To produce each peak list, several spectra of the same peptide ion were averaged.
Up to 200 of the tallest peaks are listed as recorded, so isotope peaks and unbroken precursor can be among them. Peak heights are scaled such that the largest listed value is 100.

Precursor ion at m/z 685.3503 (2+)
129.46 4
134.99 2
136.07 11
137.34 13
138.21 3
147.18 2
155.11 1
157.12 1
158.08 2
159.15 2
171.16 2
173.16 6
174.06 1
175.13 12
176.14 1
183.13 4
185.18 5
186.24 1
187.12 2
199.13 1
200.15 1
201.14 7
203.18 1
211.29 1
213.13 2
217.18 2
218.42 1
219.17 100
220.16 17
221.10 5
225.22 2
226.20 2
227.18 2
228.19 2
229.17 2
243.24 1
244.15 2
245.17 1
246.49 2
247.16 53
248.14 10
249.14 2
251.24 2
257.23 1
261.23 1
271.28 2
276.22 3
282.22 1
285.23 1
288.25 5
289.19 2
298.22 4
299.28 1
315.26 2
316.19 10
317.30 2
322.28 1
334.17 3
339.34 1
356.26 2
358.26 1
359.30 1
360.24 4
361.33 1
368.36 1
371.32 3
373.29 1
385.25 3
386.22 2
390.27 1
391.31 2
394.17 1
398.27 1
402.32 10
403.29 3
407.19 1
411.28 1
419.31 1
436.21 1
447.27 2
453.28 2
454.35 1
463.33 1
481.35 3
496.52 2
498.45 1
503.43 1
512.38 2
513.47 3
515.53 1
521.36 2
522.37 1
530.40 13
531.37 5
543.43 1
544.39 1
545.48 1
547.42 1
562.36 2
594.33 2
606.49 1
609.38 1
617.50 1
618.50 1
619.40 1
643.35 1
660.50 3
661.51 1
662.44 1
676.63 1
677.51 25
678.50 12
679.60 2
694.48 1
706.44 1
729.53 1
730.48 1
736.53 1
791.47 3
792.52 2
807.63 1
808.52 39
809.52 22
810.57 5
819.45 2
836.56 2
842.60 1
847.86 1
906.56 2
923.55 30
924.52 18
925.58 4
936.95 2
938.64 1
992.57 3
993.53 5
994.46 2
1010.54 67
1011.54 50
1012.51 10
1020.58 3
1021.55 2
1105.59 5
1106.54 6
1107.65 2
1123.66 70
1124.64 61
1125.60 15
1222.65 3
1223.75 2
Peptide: FVLSDMFQNLR
Confidence: firm, 99%
Alternative assignments: none in contention
Chemical formula: C62H96N16O17S | Monoisotopic mass: 1368.6860 Da | Explained intensity: 70% | Order taken from the database: none
Assignments:
mz,ion
175.13,y1
288.25,y2
402.32,y3
530.40,y4
677.51,y5
808.52,y6
923.55,y7
1010.54,y8
1123.66,y9
1222.65,y10
247.16,b2
360.24,b3
447.27,b4
158.08,y1-17
271.28,y2-17
385.25,y3-17
660.50,y5-17
791.47,y6-17
906.56,y7-17
992.57,y8-18
993.53,y8-17
1105.59,y9-18
1106.54,y9-17
219.17,a2
361.33,b3+i
403.29,y3+i
531.37,y4+i
661.51,y5-17+i
678.50,y5+i
792.52,y6-17+i
809.52,y6+i
924.52,y7+i
994.46,y8-17+i
1011.54,y8+i
1107.65,y9-17+i
1124.64,y9+i
1223.75,y10+i

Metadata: Species: Zea mays. Fragmentation: HCD. Fragments were measured at unit resolution, so match them within 0.5 m/z.